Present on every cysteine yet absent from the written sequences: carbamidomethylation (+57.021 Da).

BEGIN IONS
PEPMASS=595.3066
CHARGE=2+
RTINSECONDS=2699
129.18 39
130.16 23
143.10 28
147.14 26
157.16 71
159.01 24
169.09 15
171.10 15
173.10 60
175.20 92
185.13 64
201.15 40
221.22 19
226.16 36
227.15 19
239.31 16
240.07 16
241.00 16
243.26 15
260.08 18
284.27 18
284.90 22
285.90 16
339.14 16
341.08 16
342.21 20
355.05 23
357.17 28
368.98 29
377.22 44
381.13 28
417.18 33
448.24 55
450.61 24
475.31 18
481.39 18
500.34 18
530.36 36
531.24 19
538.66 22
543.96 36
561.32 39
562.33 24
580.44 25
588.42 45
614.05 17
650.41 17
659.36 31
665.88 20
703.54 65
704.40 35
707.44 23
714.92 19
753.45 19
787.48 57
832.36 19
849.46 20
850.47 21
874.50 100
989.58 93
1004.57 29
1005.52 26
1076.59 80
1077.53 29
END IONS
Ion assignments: 157.16 -> y1-18; 173.10 -> a2; 175.20 -> y1; 201.15 -> b2; 417.18 -> y3; 530.36 -> y4; 659.36 -> y5; 787.48 -> y7; 874.50 -> y8; 989.58 -> y9; 1076.59 -> y10; 1077.53 -> y10 13C
Candidate: LSDSGAELLER - almost certain
Modifications: none; Molecular formula: C49H84N14O20; Error: +0.0 ppm; Intensity explained: 35%; Precursor neutral mass: 1188.599 Da; Stretches of unproven order: G5-A6, L9-E10

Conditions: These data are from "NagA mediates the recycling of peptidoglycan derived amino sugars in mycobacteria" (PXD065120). The biological source of the sample is Mycolicibacterium smegmatis. Sample details: material: whole cells; medium: Middlebrook 7H9; time: mid-exponential phase (OD600 0.8); genotype: wild type. Cleavage enzyme: trypsin. The measurements were made on Orbitrap Fusion. MS2 resolution: low (0.5 m/z tolerance).